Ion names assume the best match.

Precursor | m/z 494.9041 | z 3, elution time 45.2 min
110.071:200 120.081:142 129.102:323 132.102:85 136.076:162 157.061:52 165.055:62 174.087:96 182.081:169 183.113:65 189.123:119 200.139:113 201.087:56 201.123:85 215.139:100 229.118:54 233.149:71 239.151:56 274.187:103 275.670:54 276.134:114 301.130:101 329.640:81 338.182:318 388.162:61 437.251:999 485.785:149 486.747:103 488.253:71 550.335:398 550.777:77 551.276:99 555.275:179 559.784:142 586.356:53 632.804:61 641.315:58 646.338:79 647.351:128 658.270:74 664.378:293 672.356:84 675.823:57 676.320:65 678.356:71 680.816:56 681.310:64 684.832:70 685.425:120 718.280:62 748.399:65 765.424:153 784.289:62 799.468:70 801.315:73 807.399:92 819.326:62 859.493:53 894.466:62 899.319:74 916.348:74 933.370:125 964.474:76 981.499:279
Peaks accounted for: 182.081 y1, 338.182 y2, 437.251 y3, 550.335 y4, 275.670 y4++, 664.378 y5, 765.424 y6, 894.466 y7, 981.499 y8, 559.784 y9++, 641.315 y10++, 684.832 y11++, 718.280 b6, 819.326 b7, 933.370 b8, 647.351 y5-NH3, 748.399 y6-NH3, 964.474 y8-NH3, 550.777 y9-H2O++, 632.804 y10-NH3++, 675.823 y11-H2O++, 676.320 y11-NH3++, 801.315 b7-H2O, 916.348 b8-NH3, 174.087 a2, 301.130 internal YH, 388.162 internal SYH, 110.071 Imm-H, 136.076 Imm-Y, 551.276 y9-H2O++ isotope
Putative peptide: NSYHSETNIVRY - confident, 99%
PTMs: none; Explained intensity: 60%; Bonds covered: 11 of 11; Protein's organism: Homo sapiens; Observed mass: 1481.690 Da; Order taken from the database: none
Probably mixed in: KTKDIVNGL [z=2] - 132.102 y1, 189.123 y2, 586.356 b5, 685.425 b6, 799.468 b7, 859.493 y8

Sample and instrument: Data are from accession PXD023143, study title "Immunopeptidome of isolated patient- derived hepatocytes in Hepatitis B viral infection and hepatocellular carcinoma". The sample is from Homo sapiens. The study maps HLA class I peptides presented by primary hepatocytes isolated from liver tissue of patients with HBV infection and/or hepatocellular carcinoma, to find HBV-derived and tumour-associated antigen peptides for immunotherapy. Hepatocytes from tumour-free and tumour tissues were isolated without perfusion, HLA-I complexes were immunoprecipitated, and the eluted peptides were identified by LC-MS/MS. Experimental condition: extract: HLA-I bound peptides (immunoprecipitation). Take into account that no protease digestion was applied to these peptides. The measurements used Orbitrap Fusion Lumos as the mass spectrometer and HCD for fragmentation.